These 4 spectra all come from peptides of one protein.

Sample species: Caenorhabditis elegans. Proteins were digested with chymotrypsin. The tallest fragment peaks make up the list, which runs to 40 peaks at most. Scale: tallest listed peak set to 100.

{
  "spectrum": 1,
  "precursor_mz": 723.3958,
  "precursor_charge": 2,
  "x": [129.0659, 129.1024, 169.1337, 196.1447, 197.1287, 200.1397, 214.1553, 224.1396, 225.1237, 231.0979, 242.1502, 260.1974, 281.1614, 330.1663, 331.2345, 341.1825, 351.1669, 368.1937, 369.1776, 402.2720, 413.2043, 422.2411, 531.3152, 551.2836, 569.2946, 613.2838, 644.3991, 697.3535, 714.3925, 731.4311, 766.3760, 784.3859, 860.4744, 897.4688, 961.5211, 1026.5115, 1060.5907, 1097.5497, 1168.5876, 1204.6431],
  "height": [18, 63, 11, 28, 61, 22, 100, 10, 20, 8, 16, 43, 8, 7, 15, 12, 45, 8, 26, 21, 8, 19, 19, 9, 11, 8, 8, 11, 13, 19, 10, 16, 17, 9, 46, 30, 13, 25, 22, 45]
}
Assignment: QIGSVTESIEAAKL
Confidence: 0.99
What each peak is: a2+ (214.1553), y9+ (961.5211), y12+ (1204.6431), y2+ (260.1974), b10-H2O+ (1026.5115), b4-NH3+ (369.1776), b11-H2O+ (1097.5497), b12-H2O+ (1168.5876), internal AK (200.1397), y4+ (402.2720), b2-NH3+ (225.1237), y5+ (531.3152), y7+ (731.4311), y8+ (860.4744), b8-H2O+ (784.3859), b2+ (242.1502), y3+ (331.2345), p-H2O++ (714.3925), y10+ (1060.5907), b6-NH3+ (569.2946), b7-H2O+ (697.3535), b2-H2O+ (224.1396), b9-H2O+ (897.4688), b4-H2O+ (368.1937), internal TE (231.0979), y6+ (644.3991), b3-H2O+ (281.1614), internal VTE (330.1663)

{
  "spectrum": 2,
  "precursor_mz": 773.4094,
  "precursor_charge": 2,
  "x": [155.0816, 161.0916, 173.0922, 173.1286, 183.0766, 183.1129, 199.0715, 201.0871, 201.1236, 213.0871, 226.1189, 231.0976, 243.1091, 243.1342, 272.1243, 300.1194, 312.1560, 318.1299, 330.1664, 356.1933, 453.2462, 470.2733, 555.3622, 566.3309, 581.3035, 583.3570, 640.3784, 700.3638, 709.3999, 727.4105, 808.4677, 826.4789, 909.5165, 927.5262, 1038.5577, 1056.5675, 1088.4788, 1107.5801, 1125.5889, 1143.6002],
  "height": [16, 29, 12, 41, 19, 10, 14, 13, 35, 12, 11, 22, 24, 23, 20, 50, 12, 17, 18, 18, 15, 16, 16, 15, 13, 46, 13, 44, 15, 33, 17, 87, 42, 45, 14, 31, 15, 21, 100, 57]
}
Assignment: KVNQIGSVTESIEAA
Confidence: 0.99
What each peak is: b11-H2O+ (1125.5889), b8+ (826.4789), b11+ (1143.6002), internal TES-H2O (300.1194), b5+ (583.3570), b9+ (927.5262), b9-H2O+ (909.5165), internal VT-CO (173.1286), internal VT (201.1236), b7+ (727.4105), b10+ (1056.5675), y2+ (161.0916), internal NQ (243.1091), internal IE (243.1342), internal TE (231.0976), y3-H2O+ (272.1243), internal EA-H2O (183.0766), internal NQI (356.1933), internal VTE (330.1664), b8-H2O+ (808.4677), internal TES (318.1299), a5+ (555.3622), b4+ (470.2733), b5-NH3+ (566.3309), b4-NH3+ (453.2462), b7-H2O+ (709.3999), b10-H2O+ (1038.5577), internal EA (201.0871), b6+ (640.3784), internal VTE-H2O (312.1560), internal TE-H2O (213.0871), internal EA-CO (173.0922), internal VT-H2O (183.1129)

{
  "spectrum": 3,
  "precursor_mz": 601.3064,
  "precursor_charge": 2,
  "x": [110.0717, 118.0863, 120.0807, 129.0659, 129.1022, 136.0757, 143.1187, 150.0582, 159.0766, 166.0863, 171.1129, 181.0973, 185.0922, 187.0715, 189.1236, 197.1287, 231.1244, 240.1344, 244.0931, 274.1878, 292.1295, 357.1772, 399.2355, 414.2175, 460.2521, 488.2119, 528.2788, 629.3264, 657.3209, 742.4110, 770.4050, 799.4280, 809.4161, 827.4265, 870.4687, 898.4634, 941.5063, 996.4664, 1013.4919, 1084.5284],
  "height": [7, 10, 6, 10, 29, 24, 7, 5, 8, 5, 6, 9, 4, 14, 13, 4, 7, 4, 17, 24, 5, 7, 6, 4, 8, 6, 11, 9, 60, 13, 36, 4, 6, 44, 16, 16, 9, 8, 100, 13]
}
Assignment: RIEEELGADAV
Confidence: 0.99
What each peak is: b9+ (1013.4919), b5+ (657.3209), b7+ (827.4265), b6+ (770.4050), internal GAD (244.0931), a8+ (870.4687), b8+ (898.4634), internal AD (187.0715), a6+ (742.4110), b10+ (1084.5284), y2+ (189.1236), b4+ (528.2788), y1+ (118.0863), internal GA (129.0659), a5+ (629.3264), internal AD-CO (159.0766), b9-NH3+ (996.4664), y4-H2O+ (357.1772), b7-H2O+ (809.4161), y2-H2O+ (171.1129), b3+ (399.2355), a7+ (799.4280), b7++ (414.2175)

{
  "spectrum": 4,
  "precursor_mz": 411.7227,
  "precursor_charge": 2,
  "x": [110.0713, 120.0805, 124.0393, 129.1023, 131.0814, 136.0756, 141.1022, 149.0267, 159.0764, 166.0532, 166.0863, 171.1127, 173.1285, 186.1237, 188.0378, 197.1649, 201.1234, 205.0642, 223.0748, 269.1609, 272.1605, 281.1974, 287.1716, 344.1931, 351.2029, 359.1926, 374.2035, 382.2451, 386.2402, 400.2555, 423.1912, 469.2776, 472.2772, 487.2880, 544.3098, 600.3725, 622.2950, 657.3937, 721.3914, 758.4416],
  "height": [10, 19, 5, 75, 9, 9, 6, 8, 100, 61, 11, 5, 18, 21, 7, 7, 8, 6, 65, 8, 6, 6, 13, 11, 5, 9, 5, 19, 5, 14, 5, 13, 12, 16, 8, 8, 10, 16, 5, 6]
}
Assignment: TGKISIGM[+15.9949]
Confidence: 0.99
What each peak is: b2+ (159.0764), y2+ (223.0748), y1+ (166.0532), internal GK (186.1237), b4-H2O+ (382.2451), internal IS-CO (173.1285), b5+ (487.2880), b7+ (657.3937), b4+ (400.2555), b5-H2O+ (469.2776), b3+ (287.1716), y5-CH4SO+ (472.2772), y4-CH4SO+ (359.1926), a2+ (131.0814), b6+ (600.3725), internal IS (201.1234), b3-H2O+ (269.1609), y3-CH4SO+ (272.1605), y2-H2O+ (205.0642), y7+ (721.3914), internal GKIS (386.2402), y4+ (423.1912), internal IG (171.1127)

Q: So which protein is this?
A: Enolase (enol-1, Q27527).

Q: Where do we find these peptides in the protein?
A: TGKISIGM (237-244), KVNQIGSVTESIEAA (344-358), QIGSVTESIEAAKL (347-360), RIEEELGADAV (413-423).

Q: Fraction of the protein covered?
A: 8% (36 of 434 residues).